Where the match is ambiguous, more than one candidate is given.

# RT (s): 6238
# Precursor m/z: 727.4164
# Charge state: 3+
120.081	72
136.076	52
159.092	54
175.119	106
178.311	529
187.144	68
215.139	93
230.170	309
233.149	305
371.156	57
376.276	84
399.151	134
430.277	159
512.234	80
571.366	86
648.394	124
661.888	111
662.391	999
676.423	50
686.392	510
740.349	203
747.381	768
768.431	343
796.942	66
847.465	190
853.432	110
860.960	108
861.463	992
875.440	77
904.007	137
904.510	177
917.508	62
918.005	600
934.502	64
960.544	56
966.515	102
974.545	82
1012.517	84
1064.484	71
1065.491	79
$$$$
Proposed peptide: [+229.1629]-SMYELLK[+229.1629]PDGELITL
Confidence: 99%
Monoisotopic mass: 2179.2216 Da
Precursor error: +2.6 ppm
Observed mass: 2179.227 Da
Peptide ends: one end was not made by the enzyme
Order taken from the database: S1-E4, P8-D9, T14-L15
Peaks accounted for:
233.149	y2 +TL
740.349	b4
853.432	b5 +L
966.515	b6 +L
662.391	b7^2+ +K[+229.1629]
768.431	b9^2+ +PD
796.942	b10^2+ +G
861.463	b11^2+ +E
918.005	b12^2+ +L
974.545	b13^2+ +I
215.139	y2-H2O
399.151	internal-PDGE
512.234	internal-PDGEL
136.076	immonium Y
230.170	tag ion

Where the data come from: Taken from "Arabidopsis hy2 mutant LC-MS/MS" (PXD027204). Derived from Arabidopsis thaliana. The proteins had been digested by trypsin. Acquisition: HCD on Orbitrap Fusion Lumos.